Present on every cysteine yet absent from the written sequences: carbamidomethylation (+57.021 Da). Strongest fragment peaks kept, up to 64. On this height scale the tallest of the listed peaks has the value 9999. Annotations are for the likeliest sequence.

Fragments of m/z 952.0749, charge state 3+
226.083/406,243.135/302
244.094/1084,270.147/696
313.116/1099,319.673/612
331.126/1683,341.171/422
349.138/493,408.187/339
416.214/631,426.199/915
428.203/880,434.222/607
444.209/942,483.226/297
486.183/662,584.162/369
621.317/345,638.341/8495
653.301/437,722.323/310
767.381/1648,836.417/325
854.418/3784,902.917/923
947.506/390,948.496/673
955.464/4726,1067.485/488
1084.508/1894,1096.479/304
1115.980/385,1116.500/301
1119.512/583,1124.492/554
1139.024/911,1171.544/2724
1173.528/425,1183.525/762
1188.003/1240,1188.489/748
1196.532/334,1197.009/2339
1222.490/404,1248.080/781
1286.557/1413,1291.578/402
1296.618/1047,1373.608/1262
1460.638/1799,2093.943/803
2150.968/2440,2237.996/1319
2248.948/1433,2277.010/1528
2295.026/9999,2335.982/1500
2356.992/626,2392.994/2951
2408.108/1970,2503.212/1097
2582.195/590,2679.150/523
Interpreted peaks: y2 = 341.171, y3 = 428.203, y5 = 638.341, y5(2+) = 319.673, y6 = 767.381, y7 = 854.418, y8 = 955.464, y9 = 1084.508, y10 = 1171.544, y11 = 1286.557, y12 = 1373.608, y13 = 1460.638, y19(2+) = 1096.479, y20 = 2248.948, y21 = 2335.982, y22 = 2392.994, y22(2+) = 1197.009, b4 = 349.138, y5-NH3 = 621.317, y7-H2O = 836.417, y9-NH3 = 1067.485, y19-H3PO4 = 2093.943, y20-H3PO4 = 2150.968, y20-H2O(2+) = 1115.980, y21-H3PO4 = 2237.996, y21-H3PO4(2+) = 1119.512, y22-H3PO4 = 2295.026, y22-H2O(2+) = 1188.003, y22-NH3(2+) = 1188.489, y23-H3PO4 = 2408.108, y24-H3PO4(2+) = 1248.080, y25-H3PO4 = 2582.195, y25-H3PO4(2+) = 1291.578, b3-H2O = 244.094, b4-H2O = 331.126, b5-H2O = 444.209, b13-H3PO4 = 1183.525, b14-H3PO4 = 1296.618
Possible peptides:
1. SSSSLGSGS[Phospho]SR[Label:13C(6)]DSISSDSETSEPLSCR[Label:13C(6)] - 30%
2. SSSSLGSGSSR[Label:13C(6)]DS[Phospho]ISSDSETSEPLSCR[Label:13C(6)] - 30%
3. SSSSLGSGSS[Phospho]R[Label:13C(6)]DSISSDSETSEPLSCR[Label:13C(6)] - 30%
4. SSSSLGS[Phospho]GSSR[Label:13C(6)]DSISSDSETSEPLSCR[Label:13C(6)] - 5%
The doubt is over which residue is modified.
Protein: Lysine-specific demethylase 4A (KDM4A, O75164)
Protein positions: 508-534
Taxon: Homo sapiens

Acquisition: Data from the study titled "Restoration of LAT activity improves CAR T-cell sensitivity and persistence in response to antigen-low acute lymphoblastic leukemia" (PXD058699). The biological material was derived from Homo sapiens. The enzyme used for digestion was trypsin. The instrument was Q Exactive HF-X. Fragments with a clear isotope pattern were recalculated as singly charged ions.